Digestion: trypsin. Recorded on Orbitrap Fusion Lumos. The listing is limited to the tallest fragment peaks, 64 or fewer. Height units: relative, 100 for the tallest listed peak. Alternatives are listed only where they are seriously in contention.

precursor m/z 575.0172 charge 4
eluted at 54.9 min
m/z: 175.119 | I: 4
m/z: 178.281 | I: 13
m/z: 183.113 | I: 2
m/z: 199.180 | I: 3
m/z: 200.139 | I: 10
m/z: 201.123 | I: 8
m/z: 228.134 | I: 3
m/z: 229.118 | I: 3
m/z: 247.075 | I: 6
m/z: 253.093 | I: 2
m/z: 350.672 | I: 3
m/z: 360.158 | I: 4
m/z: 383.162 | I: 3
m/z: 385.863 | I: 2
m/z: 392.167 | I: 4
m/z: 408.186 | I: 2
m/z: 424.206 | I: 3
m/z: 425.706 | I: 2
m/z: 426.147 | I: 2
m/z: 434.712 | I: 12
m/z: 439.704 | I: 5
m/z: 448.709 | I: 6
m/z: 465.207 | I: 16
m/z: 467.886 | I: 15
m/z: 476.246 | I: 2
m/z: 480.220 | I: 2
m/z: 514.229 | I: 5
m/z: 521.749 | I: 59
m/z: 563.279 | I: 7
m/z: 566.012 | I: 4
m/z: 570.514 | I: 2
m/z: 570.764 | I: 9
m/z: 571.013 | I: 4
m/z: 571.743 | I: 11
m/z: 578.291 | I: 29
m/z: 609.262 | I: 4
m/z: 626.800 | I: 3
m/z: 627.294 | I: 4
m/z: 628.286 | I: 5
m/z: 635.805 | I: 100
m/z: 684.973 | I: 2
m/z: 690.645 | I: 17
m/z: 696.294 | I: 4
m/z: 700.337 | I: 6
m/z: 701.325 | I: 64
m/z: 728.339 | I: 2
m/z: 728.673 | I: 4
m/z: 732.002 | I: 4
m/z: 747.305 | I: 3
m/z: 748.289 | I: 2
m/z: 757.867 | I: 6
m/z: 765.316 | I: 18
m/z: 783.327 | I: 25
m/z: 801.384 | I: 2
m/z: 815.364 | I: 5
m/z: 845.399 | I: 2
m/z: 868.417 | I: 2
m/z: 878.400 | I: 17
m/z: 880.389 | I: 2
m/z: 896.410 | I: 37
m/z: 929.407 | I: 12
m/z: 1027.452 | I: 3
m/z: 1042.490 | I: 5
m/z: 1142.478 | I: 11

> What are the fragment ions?
* 175.119 = y1 +R
* 476.246 = y4 +SVD
* 563.279 = y5 +S
* 700.337 = y6 +H
* 350.672 = y6++
* 815.364 = y7 +D
* 408.186 = y7++
* 929.407 = y8 +N
* 465.207 = y8++
* 1042.490 = y9 +I
* 521.749 = y9++
* 578.291 = y10++ +I
* 385.863 = y10+++
* 635.805 = y11++ +D
* 424.206 = y11+++
* 701.325 = y12++ +M
* 467.886 = y12+++
* 757.867 = y13++ +L
* 801.384 = y14++ +S
* 690.645 = y18+++
* 728.339 = y19+++ +L
* 228.134 = b2 +NL
* 480.220 = b4 +DH
* 609.262 = b5 +E
* 696.294 = b6 +S
* 783.327 = b7 +S
* 392.167 = b7++
* 896.410 = b8 +L
* 448.709 = b8++
* 1027.452 = b9 +M
* 514.229 = b9++
* 1142.478 = b10 +D
* 571.743 = b10++
* 628.286 = b11++ +I
* 626.800 = y11-H2O++
* 627.294 = y11-NH3++
* 765.316 = b7-H2O
* 383.162 = b7-H2O++
* 878.400 = b8-H2O
* 439.704 = b8-H2O++
* 200.139 = a2
* 868.417 = a8
* 570.514 = parent-H2O++++
* 570.764 = parent-NH3++++
* 183.113 = int SL-H2O
* 201.123 = int SL
* 229.118 = int LD
* 247.075 = int MD
* 253.093 = int DH
* 360.158 = int LMD
* 571.013 = parent-NH3++++ isotope
* 728.673 = y19+++ isotope

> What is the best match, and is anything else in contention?
NLDHESSLMDIINDHSSVDR
Confidence in the match: secure, 99%

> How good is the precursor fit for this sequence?
Calculation gives m/z 575.0170, hence an error of +0.3 ppm.